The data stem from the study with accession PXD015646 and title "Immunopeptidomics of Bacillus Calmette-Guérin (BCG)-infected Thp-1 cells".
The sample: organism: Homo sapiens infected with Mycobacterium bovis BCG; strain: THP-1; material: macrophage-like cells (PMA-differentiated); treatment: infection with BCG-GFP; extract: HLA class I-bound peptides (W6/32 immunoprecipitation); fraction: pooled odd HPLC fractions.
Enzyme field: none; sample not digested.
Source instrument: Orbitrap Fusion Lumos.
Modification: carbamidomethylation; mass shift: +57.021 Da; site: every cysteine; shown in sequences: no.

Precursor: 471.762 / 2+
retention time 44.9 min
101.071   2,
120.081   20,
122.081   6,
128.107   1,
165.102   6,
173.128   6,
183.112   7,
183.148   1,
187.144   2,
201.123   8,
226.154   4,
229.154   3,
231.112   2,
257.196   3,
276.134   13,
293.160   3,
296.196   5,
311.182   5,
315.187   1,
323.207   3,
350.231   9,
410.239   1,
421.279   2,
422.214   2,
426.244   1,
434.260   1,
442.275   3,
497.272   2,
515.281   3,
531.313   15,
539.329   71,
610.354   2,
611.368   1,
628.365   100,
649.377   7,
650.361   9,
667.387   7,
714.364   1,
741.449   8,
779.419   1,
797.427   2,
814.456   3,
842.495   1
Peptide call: GAFQPGRPL, secure
Chemical formula: C43H67N13O11
Theoretical neutral mass: 941.5083 Da
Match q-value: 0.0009
From protein: Protein THEMIS2 (THEMIS2, Q5TEJ8)
Location: 339-347
Precursor neutral mass: 941.509 Da
Peaks accounted for:
229.154  y2
442.275  y4
539.329  y5
667.387  y6
814.456  y7
276.134  b3
714.364  b7
650.361  y6-NH3
797.427  y7-NH3
101.071  a2
311.182  int. PGR
120.081  imm(F)